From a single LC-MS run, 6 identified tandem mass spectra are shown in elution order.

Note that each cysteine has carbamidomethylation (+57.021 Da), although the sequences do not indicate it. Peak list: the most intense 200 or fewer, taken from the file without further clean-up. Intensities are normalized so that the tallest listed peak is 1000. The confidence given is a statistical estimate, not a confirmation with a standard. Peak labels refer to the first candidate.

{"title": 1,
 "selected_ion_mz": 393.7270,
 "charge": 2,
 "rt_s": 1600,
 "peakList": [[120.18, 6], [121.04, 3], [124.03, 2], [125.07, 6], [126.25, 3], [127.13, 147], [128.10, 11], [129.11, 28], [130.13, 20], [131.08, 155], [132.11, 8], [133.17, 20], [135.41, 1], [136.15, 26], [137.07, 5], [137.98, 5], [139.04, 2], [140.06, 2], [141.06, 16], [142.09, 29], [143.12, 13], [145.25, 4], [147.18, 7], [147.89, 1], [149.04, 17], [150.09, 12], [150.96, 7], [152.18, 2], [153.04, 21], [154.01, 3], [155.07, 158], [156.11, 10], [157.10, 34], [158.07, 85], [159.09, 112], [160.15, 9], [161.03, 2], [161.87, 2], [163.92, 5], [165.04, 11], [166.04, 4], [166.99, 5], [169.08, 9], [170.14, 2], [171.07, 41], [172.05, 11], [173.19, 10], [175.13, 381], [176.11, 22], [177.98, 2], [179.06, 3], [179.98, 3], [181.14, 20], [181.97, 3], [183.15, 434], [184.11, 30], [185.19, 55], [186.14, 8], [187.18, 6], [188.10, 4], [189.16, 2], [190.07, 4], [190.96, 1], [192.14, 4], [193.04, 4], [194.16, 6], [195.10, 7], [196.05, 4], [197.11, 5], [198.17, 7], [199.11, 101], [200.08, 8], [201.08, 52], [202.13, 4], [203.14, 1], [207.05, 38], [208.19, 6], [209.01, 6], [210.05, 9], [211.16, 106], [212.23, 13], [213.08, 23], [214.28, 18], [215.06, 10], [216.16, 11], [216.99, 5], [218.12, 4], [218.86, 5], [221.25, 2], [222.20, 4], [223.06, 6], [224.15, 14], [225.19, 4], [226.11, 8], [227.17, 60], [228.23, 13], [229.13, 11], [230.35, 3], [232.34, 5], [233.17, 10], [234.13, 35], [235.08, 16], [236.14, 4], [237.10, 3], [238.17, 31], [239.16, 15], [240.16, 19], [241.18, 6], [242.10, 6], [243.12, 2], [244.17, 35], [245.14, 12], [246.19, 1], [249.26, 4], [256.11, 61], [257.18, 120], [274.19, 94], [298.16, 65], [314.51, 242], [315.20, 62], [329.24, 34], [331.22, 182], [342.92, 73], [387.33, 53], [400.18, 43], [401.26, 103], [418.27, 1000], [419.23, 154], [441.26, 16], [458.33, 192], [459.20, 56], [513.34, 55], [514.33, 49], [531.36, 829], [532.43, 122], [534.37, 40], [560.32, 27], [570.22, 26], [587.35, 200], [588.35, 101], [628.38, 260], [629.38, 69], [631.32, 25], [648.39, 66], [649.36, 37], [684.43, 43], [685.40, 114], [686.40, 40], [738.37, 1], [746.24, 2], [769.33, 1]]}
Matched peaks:
a_2 131.08
y_1-H2O 157.10
y_1-NH3 158.07
b_2 159.09
y_1 175.13
b_3-H2O 238.17
b_3 256.11
y_2-NH3 or y_5-H2O^2 257.18
y_2 274.19
y_3 331.22
y_4-H2O 400.18
y_4-NH3 401.26
y_4 418.27
y_4 isotope 419.23
y_5 531.36
y_5 isotope 532.43
y_6 628.38
y_6 isotope 629.38
y_7 685.40
y_7 isotope 686.40
Suggested sequence: TGPLSGVR
Estimated probability: 99%
Elemental formula: C33H59N11O11
Monoisotopic mass: 785.4396 Da
Precursor error: -0.1 ppm
Share of listed intensity explained: 53%
Bond coverage: 7 of 7
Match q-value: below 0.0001
Source protein: Alpha-methylacyl-CoA racemase (far, I7G8P8)
Order not shown by the fragments: none

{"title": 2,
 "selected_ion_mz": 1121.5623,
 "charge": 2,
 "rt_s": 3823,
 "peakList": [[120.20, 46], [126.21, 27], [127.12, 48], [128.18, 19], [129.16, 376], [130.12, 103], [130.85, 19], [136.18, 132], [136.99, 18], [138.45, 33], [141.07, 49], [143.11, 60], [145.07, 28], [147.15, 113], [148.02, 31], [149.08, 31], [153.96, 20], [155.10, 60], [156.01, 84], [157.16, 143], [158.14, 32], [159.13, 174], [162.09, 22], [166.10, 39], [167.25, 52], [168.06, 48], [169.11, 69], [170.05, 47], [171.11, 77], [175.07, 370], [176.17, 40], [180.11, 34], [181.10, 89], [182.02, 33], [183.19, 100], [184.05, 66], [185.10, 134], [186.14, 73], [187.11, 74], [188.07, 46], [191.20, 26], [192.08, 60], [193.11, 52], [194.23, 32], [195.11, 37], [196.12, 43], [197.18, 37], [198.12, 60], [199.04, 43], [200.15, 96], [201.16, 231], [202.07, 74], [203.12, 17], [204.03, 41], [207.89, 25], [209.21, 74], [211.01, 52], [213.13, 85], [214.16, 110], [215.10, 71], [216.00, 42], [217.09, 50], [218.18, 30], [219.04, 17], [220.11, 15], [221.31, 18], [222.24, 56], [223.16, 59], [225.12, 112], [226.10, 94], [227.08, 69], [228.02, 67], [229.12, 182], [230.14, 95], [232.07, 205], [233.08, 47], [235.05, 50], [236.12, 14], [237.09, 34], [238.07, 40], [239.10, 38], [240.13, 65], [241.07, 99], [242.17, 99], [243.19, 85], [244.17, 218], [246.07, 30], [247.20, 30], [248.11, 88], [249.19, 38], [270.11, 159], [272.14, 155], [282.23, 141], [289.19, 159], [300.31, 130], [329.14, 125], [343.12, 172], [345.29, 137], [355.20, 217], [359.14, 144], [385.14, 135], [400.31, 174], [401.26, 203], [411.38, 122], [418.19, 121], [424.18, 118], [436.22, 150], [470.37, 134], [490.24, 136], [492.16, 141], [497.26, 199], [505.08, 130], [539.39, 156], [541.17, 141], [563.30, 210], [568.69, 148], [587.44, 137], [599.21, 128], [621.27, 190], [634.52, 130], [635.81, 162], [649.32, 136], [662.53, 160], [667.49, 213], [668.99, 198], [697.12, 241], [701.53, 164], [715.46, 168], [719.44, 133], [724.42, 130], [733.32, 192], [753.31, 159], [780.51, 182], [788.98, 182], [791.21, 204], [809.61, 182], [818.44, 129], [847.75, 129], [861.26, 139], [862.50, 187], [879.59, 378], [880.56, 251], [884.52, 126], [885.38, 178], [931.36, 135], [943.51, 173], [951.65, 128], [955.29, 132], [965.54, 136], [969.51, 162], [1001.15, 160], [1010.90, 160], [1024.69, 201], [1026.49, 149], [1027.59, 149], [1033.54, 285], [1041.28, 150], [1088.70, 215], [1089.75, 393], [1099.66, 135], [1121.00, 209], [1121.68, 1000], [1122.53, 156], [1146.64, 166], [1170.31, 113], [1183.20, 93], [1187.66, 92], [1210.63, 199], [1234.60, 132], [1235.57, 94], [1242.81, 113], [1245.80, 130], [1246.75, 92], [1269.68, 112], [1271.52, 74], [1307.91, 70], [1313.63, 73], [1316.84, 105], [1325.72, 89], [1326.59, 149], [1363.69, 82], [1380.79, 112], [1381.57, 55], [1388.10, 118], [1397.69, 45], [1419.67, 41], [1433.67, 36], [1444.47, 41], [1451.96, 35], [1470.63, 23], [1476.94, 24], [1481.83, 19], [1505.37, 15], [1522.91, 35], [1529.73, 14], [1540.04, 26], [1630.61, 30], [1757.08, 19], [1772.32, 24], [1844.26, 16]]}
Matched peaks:
y_1-H2O 129.16
Y immonium 136.18
y_1 147.15
y_2-H2O 200.15
a_2 201.16
y_2 218.18
b_2 229.12
a_3 272.14
b_3-H2O 282.23
y_3 289.19
b_3 300.31
y_5 539.39
b_6 649.32
y_6 667.49
b_9 862.50
y_8 879.59
y_8 isotope 880.56
y_9 1026.49
y_11 1210.63
b_14 1363.69
y_13 1380.79
y_14 1451.96
y_15 1522.91
y_17 1757.08
Suggested sequence: EVAEGYAAAAVLAM(ox)PDQHLAAK
Estimated probability: 99%
Elemental formula: C98H156N26O32S
Monoisotopic mass: 2241.1100 Da
Precursor error: +0.0 ppm
Share of listed intensity explained: 17%
Bond coverage: 15 of 21
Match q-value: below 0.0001
Source protein: Glycerol-3-phosphate dehydrogenase [NAD(P)+] (gpsA, A0QRJ6)
Order not shown by the fragments: E1-V2, E4-G5, A10-V11, L12-A13, P15-D16, H18-L19

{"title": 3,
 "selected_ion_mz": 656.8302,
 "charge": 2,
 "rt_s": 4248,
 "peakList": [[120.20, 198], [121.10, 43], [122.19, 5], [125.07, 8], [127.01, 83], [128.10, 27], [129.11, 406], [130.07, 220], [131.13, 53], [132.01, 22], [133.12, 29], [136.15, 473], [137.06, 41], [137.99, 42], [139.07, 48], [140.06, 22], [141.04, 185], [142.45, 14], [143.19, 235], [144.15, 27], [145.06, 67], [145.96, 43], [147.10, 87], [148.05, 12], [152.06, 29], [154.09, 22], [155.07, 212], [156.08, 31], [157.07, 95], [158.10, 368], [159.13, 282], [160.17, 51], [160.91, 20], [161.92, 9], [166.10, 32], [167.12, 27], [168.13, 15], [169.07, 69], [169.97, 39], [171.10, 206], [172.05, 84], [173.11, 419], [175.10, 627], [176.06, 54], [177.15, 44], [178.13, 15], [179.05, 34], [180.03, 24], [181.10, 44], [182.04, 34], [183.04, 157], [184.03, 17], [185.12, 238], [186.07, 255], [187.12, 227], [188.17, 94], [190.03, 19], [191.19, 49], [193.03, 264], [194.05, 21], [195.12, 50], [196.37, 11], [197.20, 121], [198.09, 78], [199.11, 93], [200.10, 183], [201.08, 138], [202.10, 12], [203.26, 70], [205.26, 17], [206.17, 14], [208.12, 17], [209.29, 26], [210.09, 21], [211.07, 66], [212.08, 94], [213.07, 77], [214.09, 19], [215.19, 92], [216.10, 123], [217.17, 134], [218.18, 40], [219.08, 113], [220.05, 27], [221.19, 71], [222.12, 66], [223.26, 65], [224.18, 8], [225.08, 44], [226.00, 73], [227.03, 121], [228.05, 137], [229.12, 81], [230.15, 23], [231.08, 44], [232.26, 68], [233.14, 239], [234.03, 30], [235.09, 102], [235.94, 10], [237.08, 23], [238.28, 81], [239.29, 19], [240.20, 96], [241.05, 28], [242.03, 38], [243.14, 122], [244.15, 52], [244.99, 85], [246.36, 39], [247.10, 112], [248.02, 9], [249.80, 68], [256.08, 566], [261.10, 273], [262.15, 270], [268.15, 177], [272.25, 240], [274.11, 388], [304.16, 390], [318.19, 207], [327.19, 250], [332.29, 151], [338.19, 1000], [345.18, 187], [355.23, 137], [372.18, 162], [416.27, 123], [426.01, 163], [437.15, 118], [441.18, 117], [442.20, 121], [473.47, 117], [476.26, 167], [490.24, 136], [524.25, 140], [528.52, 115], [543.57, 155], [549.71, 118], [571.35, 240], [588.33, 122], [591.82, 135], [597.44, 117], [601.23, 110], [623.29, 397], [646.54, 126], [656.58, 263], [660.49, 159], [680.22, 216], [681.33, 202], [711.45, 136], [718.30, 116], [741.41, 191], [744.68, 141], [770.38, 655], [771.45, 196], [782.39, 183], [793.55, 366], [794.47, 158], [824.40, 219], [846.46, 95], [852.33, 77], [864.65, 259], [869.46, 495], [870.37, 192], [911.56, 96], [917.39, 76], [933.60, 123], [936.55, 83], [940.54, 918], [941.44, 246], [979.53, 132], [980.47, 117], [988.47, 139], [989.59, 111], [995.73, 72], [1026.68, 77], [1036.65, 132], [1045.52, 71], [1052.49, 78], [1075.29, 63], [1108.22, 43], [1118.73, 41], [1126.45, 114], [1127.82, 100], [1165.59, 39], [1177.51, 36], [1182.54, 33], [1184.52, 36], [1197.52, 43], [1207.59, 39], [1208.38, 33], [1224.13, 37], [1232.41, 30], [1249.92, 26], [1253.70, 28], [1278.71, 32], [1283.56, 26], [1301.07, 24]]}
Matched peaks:
F immonium 120.20
Y immonium 136.15
a_2 145.06
b_2-H2O 155.07
y_1-H2O 157.07
y_1-NH3 158.10
b_2 173.11
y_1 175.10
b_3-H2O 256.08
b_3 274.11
y_2 338.19
a_4 345.18
b_4-H2O 355.23
a_5 416.27
y_4 524.25
y_5 623.29
y_6 770.38
y_7 869.46
y_7 isotope 870.37
y_8 940.54
y_8 isotope 941.44
Suggested sequence: GDTVAVFVADYR
Estimated probability: 99%
Elemental formula: C59H89N15O19
Monoisotopic mass: 1311.6459 Da
Precursor error: -0.1 ppm
Share of listed intensity explained: 32%
Bond coverage: 9 of 11
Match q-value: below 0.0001
Order not shown by the fragments: G1-D2, A9-D10

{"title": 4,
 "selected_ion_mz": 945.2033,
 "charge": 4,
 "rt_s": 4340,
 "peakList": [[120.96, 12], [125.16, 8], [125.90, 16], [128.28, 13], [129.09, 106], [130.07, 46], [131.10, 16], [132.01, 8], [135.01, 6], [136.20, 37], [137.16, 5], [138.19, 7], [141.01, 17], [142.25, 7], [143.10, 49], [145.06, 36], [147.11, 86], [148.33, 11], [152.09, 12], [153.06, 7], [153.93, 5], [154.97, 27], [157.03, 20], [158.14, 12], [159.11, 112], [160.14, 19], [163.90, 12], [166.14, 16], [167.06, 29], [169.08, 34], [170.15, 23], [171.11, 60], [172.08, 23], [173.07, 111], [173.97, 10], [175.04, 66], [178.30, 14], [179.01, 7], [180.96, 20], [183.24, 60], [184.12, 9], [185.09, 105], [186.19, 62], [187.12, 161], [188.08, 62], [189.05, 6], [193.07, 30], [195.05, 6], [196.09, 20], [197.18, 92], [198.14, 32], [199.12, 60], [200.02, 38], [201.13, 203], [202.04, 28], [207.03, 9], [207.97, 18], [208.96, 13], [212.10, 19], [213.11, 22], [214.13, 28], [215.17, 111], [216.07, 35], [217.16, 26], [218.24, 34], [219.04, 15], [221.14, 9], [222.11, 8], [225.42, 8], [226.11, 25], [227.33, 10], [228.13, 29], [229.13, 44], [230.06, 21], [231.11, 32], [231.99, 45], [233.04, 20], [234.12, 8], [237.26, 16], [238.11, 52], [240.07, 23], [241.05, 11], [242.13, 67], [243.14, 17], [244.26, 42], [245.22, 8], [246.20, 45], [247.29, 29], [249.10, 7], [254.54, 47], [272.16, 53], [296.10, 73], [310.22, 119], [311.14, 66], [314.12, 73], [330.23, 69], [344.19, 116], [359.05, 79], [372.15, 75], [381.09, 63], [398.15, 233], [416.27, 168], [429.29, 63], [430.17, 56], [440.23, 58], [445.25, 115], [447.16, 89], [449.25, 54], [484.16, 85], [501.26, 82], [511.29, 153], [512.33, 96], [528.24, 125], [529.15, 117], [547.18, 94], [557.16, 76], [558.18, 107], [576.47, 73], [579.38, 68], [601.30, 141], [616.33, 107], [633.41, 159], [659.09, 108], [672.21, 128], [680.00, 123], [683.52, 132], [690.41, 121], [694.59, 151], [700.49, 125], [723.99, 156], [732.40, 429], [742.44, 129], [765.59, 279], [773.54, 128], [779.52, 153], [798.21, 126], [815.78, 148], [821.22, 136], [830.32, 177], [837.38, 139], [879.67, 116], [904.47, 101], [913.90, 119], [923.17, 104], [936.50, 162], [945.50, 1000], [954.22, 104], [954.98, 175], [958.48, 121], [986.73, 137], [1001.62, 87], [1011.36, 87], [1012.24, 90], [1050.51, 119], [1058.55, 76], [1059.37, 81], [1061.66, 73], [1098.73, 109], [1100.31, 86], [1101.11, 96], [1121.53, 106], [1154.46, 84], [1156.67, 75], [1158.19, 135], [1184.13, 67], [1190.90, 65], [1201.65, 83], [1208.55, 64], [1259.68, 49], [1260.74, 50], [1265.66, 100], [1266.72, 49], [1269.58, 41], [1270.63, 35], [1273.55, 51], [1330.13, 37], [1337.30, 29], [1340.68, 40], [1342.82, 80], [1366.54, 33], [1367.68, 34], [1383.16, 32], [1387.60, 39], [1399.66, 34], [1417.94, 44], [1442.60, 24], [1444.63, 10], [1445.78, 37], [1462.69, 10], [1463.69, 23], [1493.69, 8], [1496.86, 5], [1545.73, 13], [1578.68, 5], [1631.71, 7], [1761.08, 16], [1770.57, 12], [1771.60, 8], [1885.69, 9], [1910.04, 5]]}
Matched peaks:
y_1-H2O 129.09
Y immonium 136.20
y_1 147.11
W immonium 159.11
a_2 173.07
b_2 201.13
y_2 310.22
b_4-H2O 398.15
b_4 416.27
y_3-H2O 429.29
y_3 447.16
b_5-H2O 511.29
y_4 576.47
b_10^2 601.30
y_11^2 633.41
y_5 690.41
b_12^2 694.59
y_13^2 732.40
b_14^2 779.52
y_6 837.38
b_16^2 879.67
y_7 936.50
b_8 958.48
b_18^2 986.73
y_18^2 1011.36
y_8 1050.51
y_19^2 1061.66
y_9 1121.53
b_21^2 1158.19
b_10 1201.65
y_10 1208.55
y_11 1265.66
y_11 isotope 1266.72
y_12 1366.54
y_12 isotope 1367.68
b_12 1387.60
b_13 1444.63
y_13-H2O 1445.78
y_13 1463.69
Suggested sequence: AENTIKWDKDADGIVTLTLDDPTGSANVM(ox)NEHYK
Estimated probability: 99%
Elemental formula: C162H253N43O59S
Monoisotopic mass: 3776.7839 Da
Precursor error: +0.0 ppm
Share of listed intensity explained: 32%
Bond coverage: 23 of 33
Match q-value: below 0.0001
Source protein: 3-hydroxyacyl-CoA dehydrogenase (MSMEG_5720, A0R465)
Order not shown by the fragments: A1-E2, N3-T4, I5-D8, K9-D10, A11-D12, L17-T18, L19-D21

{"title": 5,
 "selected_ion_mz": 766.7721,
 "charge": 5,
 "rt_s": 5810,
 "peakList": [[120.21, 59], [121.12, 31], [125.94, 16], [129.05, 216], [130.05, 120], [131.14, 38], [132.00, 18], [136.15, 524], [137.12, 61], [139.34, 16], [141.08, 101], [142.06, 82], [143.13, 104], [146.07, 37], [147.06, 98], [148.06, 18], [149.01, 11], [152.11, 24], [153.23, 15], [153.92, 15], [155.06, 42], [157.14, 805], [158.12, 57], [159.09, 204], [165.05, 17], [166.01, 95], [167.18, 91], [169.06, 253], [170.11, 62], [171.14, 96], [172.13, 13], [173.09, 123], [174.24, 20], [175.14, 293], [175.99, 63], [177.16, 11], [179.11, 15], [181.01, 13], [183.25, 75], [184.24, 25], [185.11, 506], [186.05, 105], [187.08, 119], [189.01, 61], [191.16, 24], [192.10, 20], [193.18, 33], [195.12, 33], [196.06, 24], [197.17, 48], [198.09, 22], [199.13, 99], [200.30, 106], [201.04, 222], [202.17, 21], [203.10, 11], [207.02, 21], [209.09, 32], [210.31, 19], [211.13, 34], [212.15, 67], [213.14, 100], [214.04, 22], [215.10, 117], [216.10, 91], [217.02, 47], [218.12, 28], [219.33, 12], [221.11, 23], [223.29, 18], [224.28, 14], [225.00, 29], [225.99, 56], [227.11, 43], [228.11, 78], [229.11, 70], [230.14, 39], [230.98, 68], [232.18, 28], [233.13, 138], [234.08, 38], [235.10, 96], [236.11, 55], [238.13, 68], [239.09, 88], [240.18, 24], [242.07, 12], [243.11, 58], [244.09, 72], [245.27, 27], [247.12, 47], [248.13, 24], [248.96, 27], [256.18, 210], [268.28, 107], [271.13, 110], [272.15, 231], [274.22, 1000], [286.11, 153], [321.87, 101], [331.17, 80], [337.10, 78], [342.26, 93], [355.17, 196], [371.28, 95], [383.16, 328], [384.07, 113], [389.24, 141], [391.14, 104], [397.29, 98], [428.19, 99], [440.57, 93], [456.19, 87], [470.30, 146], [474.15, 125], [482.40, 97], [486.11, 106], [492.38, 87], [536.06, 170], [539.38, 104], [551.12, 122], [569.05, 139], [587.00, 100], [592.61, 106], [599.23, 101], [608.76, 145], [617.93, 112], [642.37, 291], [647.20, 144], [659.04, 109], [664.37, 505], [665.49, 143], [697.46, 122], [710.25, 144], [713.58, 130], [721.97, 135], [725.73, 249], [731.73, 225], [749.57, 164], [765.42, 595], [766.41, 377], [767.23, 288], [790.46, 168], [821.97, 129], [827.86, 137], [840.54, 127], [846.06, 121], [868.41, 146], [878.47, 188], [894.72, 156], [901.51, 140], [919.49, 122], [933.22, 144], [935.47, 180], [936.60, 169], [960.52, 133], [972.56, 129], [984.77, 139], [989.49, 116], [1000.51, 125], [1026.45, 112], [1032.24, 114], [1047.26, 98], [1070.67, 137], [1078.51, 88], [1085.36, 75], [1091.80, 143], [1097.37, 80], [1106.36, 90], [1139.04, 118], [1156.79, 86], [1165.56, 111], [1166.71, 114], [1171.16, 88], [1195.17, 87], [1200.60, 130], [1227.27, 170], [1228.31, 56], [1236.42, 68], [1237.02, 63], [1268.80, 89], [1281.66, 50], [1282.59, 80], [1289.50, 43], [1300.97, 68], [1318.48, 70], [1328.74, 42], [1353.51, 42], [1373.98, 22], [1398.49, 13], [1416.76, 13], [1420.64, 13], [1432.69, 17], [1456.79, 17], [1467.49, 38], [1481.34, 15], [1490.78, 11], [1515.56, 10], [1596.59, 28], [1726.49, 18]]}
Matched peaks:
F immonium 120.21
Y immonium 136.15
a_2 or y_1-H2O 157.14
y_1 175.14
b_2 185.11
y_3^2 195.12
a_3 244.09
y_2-H2O 256.18
b_3 272.15
y_2 274.22
y_7^2 383.16
y_3 389.24
b_6 539.38
y_6 664.37
y_6 isotope 665.49
y_8 878.47
y_17^2 935.47
y_10 1078.51
y_20^2 1106.36
y_11 1165.56
y_22^2 1227.27
b_14 1490.78
Suggested sequence: AISPAVDVTNYVM(ox)LEFGHPM(ox)HAHDSSLITGAFDVR
Estimated probability: 99%
Elemental formula: C169H257N45O53S2
Monoisotopic mass: 3828.8240 Da
Precursor error: +0.0 ppm
Share of listed intensity explained: 27%
Bond coverage: 15 of 34
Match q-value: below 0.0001
Source protein: Phenylalanine--tRNA ligase beta subunit (pheT, I7G3K9)
Order not shown by the fragments: A1-I2, P4-V6, D7-M13, F16-H18, P19-D24, S26-L27, G30-F32

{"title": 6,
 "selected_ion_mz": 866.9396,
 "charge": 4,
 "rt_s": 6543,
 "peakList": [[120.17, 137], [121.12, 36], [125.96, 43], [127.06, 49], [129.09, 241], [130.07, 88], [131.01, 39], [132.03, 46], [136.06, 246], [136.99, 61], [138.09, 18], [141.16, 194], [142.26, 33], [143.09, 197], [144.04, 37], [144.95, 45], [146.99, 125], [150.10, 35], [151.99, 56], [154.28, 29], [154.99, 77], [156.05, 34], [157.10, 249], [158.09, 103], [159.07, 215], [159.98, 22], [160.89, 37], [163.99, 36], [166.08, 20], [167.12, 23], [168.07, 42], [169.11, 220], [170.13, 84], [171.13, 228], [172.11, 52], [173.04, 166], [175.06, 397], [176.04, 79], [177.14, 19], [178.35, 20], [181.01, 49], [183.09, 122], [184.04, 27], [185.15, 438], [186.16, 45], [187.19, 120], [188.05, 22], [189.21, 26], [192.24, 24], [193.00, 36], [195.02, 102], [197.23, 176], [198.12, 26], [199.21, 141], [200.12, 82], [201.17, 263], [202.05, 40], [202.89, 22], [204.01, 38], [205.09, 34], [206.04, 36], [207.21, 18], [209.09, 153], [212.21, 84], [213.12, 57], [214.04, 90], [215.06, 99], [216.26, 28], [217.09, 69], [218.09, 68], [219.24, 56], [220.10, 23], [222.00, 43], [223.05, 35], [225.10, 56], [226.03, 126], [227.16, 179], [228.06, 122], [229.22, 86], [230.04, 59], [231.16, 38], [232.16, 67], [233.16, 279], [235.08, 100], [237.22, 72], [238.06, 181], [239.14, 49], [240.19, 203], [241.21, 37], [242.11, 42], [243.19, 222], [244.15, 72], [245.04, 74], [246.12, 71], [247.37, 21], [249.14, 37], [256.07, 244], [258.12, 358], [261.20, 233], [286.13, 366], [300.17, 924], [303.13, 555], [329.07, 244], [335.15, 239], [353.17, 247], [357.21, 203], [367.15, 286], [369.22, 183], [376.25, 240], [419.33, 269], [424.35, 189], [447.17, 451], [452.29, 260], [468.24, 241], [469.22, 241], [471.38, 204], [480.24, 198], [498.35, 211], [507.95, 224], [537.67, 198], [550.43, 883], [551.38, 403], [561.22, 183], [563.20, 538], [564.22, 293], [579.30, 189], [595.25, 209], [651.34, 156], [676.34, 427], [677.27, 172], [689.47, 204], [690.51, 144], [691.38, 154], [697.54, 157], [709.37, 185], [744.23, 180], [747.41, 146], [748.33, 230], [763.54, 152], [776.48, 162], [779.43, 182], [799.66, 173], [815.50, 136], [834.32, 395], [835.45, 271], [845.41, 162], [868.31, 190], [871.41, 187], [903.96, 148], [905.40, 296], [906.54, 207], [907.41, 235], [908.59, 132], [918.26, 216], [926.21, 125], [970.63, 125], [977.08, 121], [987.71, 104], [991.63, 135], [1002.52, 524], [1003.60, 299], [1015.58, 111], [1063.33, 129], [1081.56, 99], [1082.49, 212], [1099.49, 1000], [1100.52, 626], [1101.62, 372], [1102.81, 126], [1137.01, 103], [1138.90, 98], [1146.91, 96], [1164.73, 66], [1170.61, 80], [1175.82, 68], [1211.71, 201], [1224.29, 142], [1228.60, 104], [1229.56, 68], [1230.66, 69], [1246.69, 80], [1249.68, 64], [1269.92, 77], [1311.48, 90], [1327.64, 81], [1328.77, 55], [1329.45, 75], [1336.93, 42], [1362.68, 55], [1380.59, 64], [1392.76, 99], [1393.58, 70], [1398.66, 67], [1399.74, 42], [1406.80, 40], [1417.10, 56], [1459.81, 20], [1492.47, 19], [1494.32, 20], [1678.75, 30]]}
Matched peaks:
F immonium 120.17
a_2 or y_1-H2O 157.10
b_2-H2O 167.12
y_1 175.06
b_2 185.15
y_2-NH3 286.13
b_3 300.17
y_2 303.13
b_4 447.17
y_10^2 550.43
y_4 563.20
y_5 676.34
y_5 isotope 677.27
y_6 747.41
a_7 748.33
y_7 834.32
y_7 isotope 835.45
y_17^2 903.96
y_8 905.40
y_8 isotope 906.54
y_9 1002.52
y_10-NH3 1082.49
y_10 1099.49
y_10 isotope 1100.52
y_11 1228.60
y_11 isotope 1229.56
y_12 1327.64
y_12 isotope 1328.77
y_13 1398.66
y_13 isotope 1399.74
Suggested sequence: LADFIESVVAEGVEQALSAHAVEPPASALMEQR
Estimated probability: 99%
Elemental formula: C151H242N40O51S
Monoisotopic mass: 3463.7293 Da
Precursor error: -0.0 ppm
Share of listed intensity explained: 33%
Bond coverage: 16 of 32
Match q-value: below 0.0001
Source protein: 3-hydroxyisobutyryl-CoA hydrolase (echA9, I7GDU3)
Order not shown by the fragments: L1-A2, I5-A16, L17-H20, M30-E31

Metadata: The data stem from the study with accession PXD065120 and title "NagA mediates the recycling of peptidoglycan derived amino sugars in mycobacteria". The analysed material came from Mycolicibacterium smegmatis. Conditions of this sample: material: whole cells; medium: Middlebrook 7H9; time: mid-exponential phase (OD600 0.8); genotype: nagA deletion mutant. Proteins were digested with trypsin. Mass spectrometer used: Orbitrap Fusion. Low-resolution MS/MS; allow 0.5 m/z on fragment masses.